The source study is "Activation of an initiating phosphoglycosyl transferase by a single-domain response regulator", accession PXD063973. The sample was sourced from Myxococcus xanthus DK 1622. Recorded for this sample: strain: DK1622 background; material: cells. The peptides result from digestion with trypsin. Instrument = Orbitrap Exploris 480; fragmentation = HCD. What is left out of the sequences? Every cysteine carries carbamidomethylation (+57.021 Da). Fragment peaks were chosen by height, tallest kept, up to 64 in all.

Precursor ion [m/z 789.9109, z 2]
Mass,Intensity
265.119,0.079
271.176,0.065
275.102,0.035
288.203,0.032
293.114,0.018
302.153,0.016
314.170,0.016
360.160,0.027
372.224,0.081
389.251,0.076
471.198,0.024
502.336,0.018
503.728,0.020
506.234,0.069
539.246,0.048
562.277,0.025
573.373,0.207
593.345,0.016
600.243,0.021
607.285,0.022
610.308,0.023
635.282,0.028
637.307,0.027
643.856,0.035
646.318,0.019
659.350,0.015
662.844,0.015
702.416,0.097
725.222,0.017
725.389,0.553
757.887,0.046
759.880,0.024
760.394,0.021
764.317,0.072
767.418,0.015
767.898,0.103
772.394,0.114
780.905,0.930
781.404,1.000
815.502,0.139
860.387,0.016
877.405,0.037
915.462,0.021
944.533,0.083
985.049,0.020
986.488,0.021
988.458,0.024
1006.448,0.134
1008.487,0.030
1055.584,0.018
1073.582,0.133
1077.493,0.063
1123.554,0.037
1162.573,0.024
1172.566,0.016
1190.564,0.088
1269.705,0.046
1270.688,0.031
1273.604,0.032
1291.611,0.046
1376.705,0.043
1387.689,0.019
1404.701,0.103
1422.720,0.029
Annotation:
mz,ion
288.203,y2 +LR
389.251,y3 +T
502.336,y4 +I
573.373,y5 +A
702.416,y6 +E
815.502,y7 +I
944.533,y8 +E
1073.582,y9 +E
643.856,y11 2+ +GR
725.389,y12 2+ +Y
293.114,b2 +EY
506.234,b4 +GR
635.282,b5 +E
764.317,b6 +E
877.405,b7 +I
1006.448,b8 +E
503.728,b8 2+
1077.493,b9 +A
539.246,b9 2+
1190.564,b10 +I
1291.611,b11 +T
646.318,b11 2+
1404.701,b12 +L
271.176,y2-NH3
372.224,y3-NH3
1055.584,y9-H2O
275.102,b2-H2O
860.387,b7-NH3
1172.566,b10-H2O
1273.604,b11-H2O
637.307,b11-H2O 2+
1387.689,b12-NH3
265.119,a2
607.285,a5
1162.573,a10
1376.705,a12
780.905,parent-H2O 2+
781.404,parent-NH3 2+
314.170,internal IEA
Leading candidate: EYGREEIEAITLR (0.99)
Modified residues: none
Matched intensity: 85%
Protein's organism: Myxococcus xanthus
Order not shown by the fragments: G3-R4